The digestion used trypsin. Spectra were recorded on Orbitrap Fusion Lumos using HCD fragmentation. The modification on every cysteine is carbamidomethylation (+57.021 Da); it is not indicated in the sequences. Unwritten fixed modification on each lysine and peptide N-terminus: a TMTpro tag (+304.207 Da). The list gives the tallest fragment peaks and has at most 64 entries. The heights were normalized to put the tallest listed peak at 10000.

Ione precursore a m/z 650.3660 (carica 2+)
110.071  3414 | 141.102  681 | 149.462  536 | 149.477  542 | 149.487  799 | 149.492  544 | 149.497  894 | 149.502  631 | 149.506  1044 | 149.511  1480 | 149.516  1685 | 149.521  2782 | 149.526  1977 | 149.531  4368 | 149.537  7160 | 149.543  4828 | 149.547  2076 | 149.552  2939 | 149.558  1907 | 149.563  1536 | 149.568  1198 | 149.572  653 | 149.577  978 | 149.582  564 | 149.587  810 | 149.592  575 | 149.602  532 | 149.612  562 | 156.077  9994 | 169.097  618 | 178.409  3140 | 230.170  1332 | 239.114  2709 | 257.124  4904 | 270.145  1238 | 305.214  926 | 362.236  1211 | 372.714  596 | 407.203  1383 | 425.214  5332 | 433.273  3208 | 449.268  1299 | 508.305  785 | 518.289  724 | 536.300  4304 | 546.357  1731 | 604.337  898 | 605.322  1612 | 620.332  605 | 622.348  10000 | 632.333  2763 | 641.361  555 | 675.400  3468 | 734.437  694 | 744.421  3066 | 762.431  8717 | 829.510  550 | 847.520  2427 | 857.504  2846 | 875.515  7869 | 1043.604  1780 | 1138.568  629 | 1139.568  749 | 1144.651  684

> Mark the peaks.
156.077: y1; 762.431: b4; 875.515: b5; 425.214: y4; 257.124: y2; 675.400: b3; 110.071: imm(H); 433.273: b1; 744.421: b4-H2O; 857.504: b5-H2O; 239.114: y2-H2O; 847.520: a5; 1043.604: b7; 546.357: b2; 407.203: y4-H2O; 270.145: int PAT; 305.214: cleaved tag; 734.437: a4; 1144.651: b8; 141.102: int PA-CO; 169.097: int PA; 641.361: parent-H2O(2+)

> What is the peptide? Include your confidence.
* QLESLPATH, 99%